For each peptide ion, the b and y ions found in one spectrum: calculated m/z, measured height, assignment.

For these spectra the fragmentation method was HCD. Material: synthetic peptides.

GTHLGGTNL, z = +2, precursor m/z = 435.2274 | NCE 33
-----
132.1019: 53 y1,
159.0764: 5 b2,
246.1448: 8 y2,
296.1353: 100 b3,
312.6586: 3 b7^2,
404.2140: 5 y4,
409.2194: 51 b4,
466.2408: 29 b5,
523.2623: 36 b6,
624.3100: 32 b7,
738.3529: 28 b8
-----

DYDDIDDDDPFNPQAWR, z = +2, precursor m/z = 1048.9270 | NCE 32
-----
175.1190: 19 y1,
279.0975: 30 b2,
361.1983: 21 y2,
394.1245: 23 b3,
432.2354: 15 y3,
509.1514: 48 b4,
622.2355: 8 b5,
657.3467: 100 y5,
737.2625: 3 b6,
771.3896: 21 y6,
918.4581: 3 y7,
1015.5108: 75 y8,
1130.5377: 10 y9,
1245.5647: 9 y10,
1360.5917: 11 y11,
1475.6187: 25 y12,
1588.7026: 3 y13,
1703.7296: 2 y14
-----

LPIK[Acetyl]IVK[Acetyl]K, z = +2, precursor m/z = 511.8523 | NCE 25
-----
147.1128: 6 y1,
211.1441: 9 b2,
317.2183: 4 y2,
324.2282: 3 b3,
406.7838: 8 y6^2,
416.2867: 4 y3,
455.3102: 100 y7^2,
494.3337: 5 b4,
529.3708: 8 y4,
607.4178: 4 b5,
699.4763: 15 y5,
706.4861: 3 b6,
812.5604: 16 y6,
876.5917: 6 b7,
909.6132: 9 y7
-----

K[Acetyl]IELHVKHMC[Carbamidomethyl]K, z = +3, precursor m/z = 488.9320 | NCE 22
-----
147.1128: 6 y1,
284.1969: 17 b2,
288.1251: 5 y4^2,
307.1435: 2 y2,
332.1949: 4 b5^2,
352.1725: 2 y5^2,
381.7291: 3 b6^2,
401.7068: 6 y6^2,
413.2395: 5 b3,
438.1839: 4 y3,
445.7766: 10 b7^2,
470.2362: 9 y7^2,
514.3060: 1 b8^2,
526.7783: 17 y8^2,
575.2429: 14 y4,
579.8262: 4 b9^2,
591.2996: 100 y9^2,
647.8416: 30 y10^2,
659.8416: 9 b10^2,
663.3824: 6 b5,
703.3378: 6 y5,
762.4509: 4 b6,
802.4062: 2 y6,
890.5458: 1 b7
-----

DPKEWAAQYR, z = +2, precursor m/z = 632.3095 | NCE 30
-----
175.1190: 9 y1,
213.0870: 6 b2,
338.1823: 6 y2,
466.2408: 9 y3,
470.2245: 9 b4,
537.2780: 29 y4,
608.3151: 59 y5,
656.3038: 7 b5,
794.3944: 100 y6,
798.3781: 3 b7,
923.4370: 35 y7
-----

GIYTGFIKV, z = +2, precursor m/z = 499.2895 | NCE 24
-----
118.0863: 30 y1,
171.1128: 100 b2,
246.1812: 62 y2,
334.1761: 28 b3,
359.2653: 13 y3,
414.2367: 22 y7^2,
435.2238: 19 b4,
506.3337: 6 y4,
563.3552: 53 y5,
639.3137: 13 b6,
664.4028: 55 y6,
752.3978: 11 b7,
827.4662: 73 y7
-----

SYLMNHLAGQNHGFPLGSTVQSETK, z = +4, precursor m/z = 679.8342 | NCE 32
-----
147.1128: 11 y1,
248.1605: 30 y2,
251.1026: 41 b2,
296.6505: 2 y5^2,
346.1847: 8 y6^2,
364.1867: 16 b3,
377.2031: 6 y3,
396.7085: 3 y7^2,
464.2351: 41 y4,
495.2272: 3 b4,
524.2455: 6 b14^3,
573.8037: 3 y11^2,
592.2937: 63 y5,
683.8197: 8 b12^2,
691.3621: 43 y6,
712.3304: 46 b13^2,
746.3290: 9 b6,
785.8646: 100 b14^2,
792.4098: 19 y7,
834.3910: 5 b15^2,
859.4131: 10 b7,
865.4288: 2 y16^2,
879.4418: 12 y8,
890.9330: 14 b16^2,
919.4438: 19 b17^2,
929.4581: 6 y18^2,
930.4502: 12 b8,
936.4633: 32 y9,
962.9598: 3 b18^2,
987.4717: 3 b9,
1146.6001: 15 y11,
1229.5731: 4 b11,
1350.6899: 3 y13,
1570.7219: 7 b14
-----

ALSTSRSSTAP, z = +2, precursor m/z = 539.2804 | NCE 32
-----
116.0706: 100 y1,
185.1284: 28 b2,
187.1077: 20 y2,
272.1605: 5 b3,
481.7487: 6 b10^2,
503.7618: 3 y10^2,
616.3413: 3 b6,
705.3526: 11 y7,
790.4053: 3 b8,
806.4003: 13 y8,
891.4531: 22 b9,
893.4323: 88 y9,
962.4902: 62 b10
-----

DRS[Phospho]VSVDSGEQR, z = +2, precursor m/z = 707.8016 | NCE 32
-----
175.1190: 16 y1,
272.1353: 16 b2,
303.1775: 50 y2,
439.1337: 11 b3,
489.2416: 6 y4,
538.2021: 2 b4,
576.2736: 92 y5,
625.2341: 2 b5,
650.2881: 100 y11^2,
691.3005: 22 y6,
724.3026: 7 b6,
790.3690: 12 y7,
839.3295: 28 b7,
877.4010: 42 y8,
926.3615: 2 b8,
976.4694: 24 y9,
983.3830: 2 b9,
1112.4255: 13 b10,
1143.4678: 6 y10,
1240.4841: 3 b11
-----

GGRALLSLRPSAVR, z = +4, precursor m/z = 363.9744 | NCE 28
-----
175.1190: 6 y1,
228.1399: 2 b5^2,
271.1513: 3 b3,
342.1884: 6 b4,
343.2088: 4 y6^2,
399.7509: 12 y7^2,
443.2669: 100 y8^2,
455.2725: 24 b5,
465.9563: 1 y13^3,
499.8089: 25 y9^2,
529.3093: 9 y5,
568.3566: 2 b6
-----

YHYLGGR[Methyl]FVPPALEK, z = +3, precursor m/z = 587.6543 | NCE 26
-----
147.1128: 5 y1,
276.1554: 3 y2,
301.1295: 40 b2,
389.2395: 1 y3,
464.1928: 8 b3,
504.7561: 1 b8^2,
554.2903: 6 b9^2,
577.2769: 2 b4,
592.8430: 10 y11^2,
602.8167: 2 b10^2,
649.3850: 21 y12^2,
654.3821: 7 y6,
686.8617: 5 b12^2,
730.9166: 100 y13^2,
743.4037: 4 b13^2,
799.4461: 3 y14^2,
807.9250: 3 b14^2,
1107.5735: 4 b9
-----

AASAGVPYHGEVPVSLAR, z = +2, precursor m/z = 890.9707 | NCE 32
-----
143.0815: 4 b2,
175.1190: 10 y1,
230.1135: 7 b3,
246.1561: 3 y2,
358.1721: 34 b5,
359.2401: 2 y3,
446.2722: 5 y4,
457.2405: 12 b6,
532.7960: 55 y10^2,
545.3406: 1 y5,
554.2933: 2 b7,
614.3276: 8 y11^2,
642.3933: 39 y6,
662.8541: 77 y12^2,
712.3882: 5 y13^2,
740.8990: 4 y14^2,
741.4617: 16 y7,
776.4175: 4 y15^2,
819.9335: 5 y16^2,
854.4155: 5 b9,
870.5043: 9 y8,
911.4370: 1 b10,
927.5258: 50 y9,
1040.4796: 4 b11,
1064.5847: 21 y10,
1139.5480: 4 b12,
1227.6481: 7 y11,
1324.7008: 100 y12,
1423.7692: 2 y13,
1480.7906: 3 y14
-----

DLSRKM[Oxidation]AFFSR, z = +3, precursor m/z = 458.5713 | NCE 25
-----
175.1190: 2 y1,
229.1183: 8 b2,
262.1510: 3 y2,
278.6476: 1 y4^2,
374.1945: 3 b6^2,
387.6838: 2 y6^2,
409.2194: 15 y3,
409.7131: 3 b7^2,
451.7313: 3 y7^2,
472.2514: 2 b4,
483.2473: 2 b8^2,
529.7819: 4 y8^2,
556.2878: 10 y4,
573.2979: 100 y9^2,
600.3464: 8 b5,
627.3250: 11 y5,
629.8399: 3 y10^2
-----

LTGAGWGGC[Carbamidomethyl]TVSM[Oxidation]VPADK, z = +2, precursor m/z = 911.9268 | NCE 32
-----
147.1128: 4 y1,
215.1390: 5 b2,
262.1397: 12 y2,
272.1605: 7 b3,
333.1768: 6 y3,
343.1976: 3 b4,
400.2191: 4 b5,
430.2296: 100 y4,
529.2980: 12 y5,
586.2984: 7 b6,
643.3198: 3 b7,
676.3334: 4 y6,
700.3413: 2 b8,
712.3209: 3 y13^2,
740.8316: 1 y14^2,
763.3655: 23 y7,
860.3719: 1 b9,
862.4339: 7 y8,
961.4196: 1 b10,
963.4816: 8 y9,
1060.4880: 2 b11,
1123.5122: 5 y10,
1180.5337: 11 y11,
1237.5552: 32 y12,
1423.6344: 4 y13,
1480.6559: 6 y14,
1608.7145: 2 y16
-----